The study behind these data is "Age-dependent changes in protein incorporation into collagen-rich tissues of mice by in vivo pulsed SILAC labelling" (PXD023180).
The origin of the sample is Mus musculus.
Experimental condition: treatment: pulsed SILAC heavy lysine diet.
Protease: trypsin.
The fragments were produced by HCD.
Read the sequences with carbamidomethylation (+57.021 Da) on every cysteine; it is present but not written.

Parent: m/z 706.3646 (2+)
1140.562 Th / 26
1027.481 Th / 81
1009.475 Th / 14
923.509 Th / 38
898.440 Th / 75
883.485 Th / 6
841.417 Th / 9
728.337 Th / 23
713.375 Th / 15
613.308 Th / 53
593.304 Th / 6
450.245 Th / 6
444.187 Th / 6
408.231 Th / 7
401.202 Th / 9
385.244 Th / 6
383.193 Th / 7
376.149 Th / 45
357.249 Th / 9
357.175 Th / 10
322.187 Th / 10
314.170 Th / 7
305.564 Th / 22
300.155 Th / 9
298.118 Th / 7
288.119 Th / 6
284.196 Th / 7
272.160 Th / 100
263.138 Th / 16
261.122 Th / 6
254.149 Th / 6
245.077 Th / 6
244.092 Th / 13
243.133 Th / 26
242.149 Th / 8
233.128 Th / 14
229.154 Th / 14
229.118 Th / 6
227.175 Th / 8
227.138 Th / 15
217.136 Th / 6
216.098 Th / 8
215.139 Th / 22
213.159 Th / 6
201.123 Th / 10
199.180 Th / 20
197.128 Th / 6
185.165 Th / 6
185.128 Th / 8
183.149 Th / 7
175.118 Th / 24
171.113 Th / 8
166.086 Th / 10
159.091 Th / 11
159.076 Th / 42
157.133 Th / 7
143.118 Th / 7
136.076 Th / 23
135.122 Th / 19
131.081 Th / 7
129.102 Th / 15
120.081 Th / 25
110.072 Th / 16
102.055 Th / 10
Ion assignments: [(175.118, "y1"), (322.187, "y2"), (450.245, "y3"), (613.308, "y4"), (728.337, "y5"), (841.417, "y6"), (898.440, "y7"), (1027.481, "y8"), (1140.562, "y9"), (159.076, "b2"), (272.160, "b3"), (385.244, "b4"), (1009.475, "y8-H2O"), (254.149, "b3-H2O"), (131.081, "a2"), (357.249, "a4"), (143.118, "int GL-CO"), (171.113, "int GL"), (199.180, "int LI-CO"), (201.123, "int LD-CO"), (215.139, "int IE-CO"), (227.175, "int LI"), (229.118, "int LD"), (243.133, "int IE"), (284.196, "int GLI"), (300.155, "int IEG"), (102.055, "immonium E"), (120.081, "immonium F"), (136.076, "immonium Y")]
Top candidate: TGLIEGLDYQFR 0.99
Mods: none
Chemical formula: C64H98N16O20
Precursor mass error: +0.2 ppm
Observed mass: 1410.715 Da